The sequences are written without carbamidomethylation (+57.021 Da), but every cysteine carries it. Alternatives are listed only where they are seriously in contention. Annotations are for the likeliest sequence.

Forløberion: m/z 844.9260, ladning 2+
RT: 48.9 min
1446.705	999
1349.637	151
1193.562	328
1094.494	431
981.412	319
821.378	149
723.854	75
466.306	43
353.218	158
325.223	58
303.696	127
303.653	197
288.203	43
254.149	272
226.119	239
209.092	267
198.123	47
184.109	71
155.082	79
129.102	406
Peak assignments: 155.082 is int(PG), 226.119 is b2-NH3, 254.149 is int(PGV), 288.203 is y2, 353.218 is int(PGVV), 723.854 is y13++, 821.378 is y7, 981.412 is y8, 1094.494 is y9, 1193.562 is y10, 1349.637 is y12, 1446.705 is y13
Peptide call: NKPGVVLCGSMEELR
Confidence: firm
Formula: C70H121N21O23S2 | Precursor mass error: -0.7 ppm | Cleavages seen: 7 of 14 | From protein: Sua5/YciO/YrdC/YwlC family protein (IGS65_001690, A0AAX1K366) | Location: 56-70 | Neutral mass: 1687.837 Da | Stretches of unproven order: N1-K2, G4-V5, G9-E13, L14-R15

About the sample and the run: Organism(s): Streptococcus mutans serotype C. Sample conditions: material: cytoplasmic membrane; medium: Terleckyj defined medium; genotype: wild type. Peptides were produced with trypsin as the protease. Source instrument: Q Exactive HF.